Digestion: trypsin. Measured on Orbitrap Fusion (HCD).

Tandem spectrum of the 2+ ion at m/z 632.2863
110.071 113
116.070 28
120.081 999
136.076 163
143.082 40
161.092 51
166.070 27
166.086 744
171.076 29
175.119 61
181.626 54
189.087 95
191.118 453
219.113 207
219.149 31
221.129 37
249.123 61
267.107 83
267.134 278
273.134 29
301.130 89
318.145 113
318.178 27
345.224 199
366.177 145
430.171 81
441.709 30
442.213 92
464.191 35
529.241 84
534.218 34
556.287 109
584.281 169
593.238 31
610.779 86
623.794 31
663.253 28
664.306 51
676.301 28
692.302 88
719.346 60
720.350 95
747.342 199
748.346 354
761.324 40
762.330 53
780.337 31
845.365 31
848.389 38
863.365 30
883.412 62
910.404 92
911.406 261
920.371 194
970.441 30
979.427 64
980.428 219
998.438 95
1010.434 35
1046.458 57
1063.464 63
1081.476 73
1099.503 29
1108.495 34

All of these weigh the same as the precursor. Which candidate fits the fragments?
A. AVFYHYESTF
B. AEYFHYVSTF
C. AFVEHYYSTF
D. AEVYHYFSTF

The answer is C. Looking at matched b and y ions, we get 4 for A, 3 for B, 7 for C and 4 for D.

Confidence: secure
Annotated peaks: {"120.081": "imm. F", "166.086": "y(1)", "191.118": "a(2)", "267.134": "y(2)", "219.113": "b(2)", "747.342": "b(6)", "584.281": "b(5)", "136.076": "imm. Y", "366.177": "internal VEH", "110.071": "imm. H", "556.287": "a(5)", "189.087": "internal ST", "910.404": "b(7)", "301.130": "internal HY", "529.241": "internal VEHY", "267.107": "internal EH", "430.171": "internal EHY", "979.427": "b(8)-H2O", "249.123": "y(2)-H2O", "719.346": "a(6)", "161.092": "internal ST-CO", "464.191": "internal HYY", "593.238": "internal EHYY", "273.134": "internal HY-CO", "171.076": "internal ST-H2O", "318.178": "b(3)"}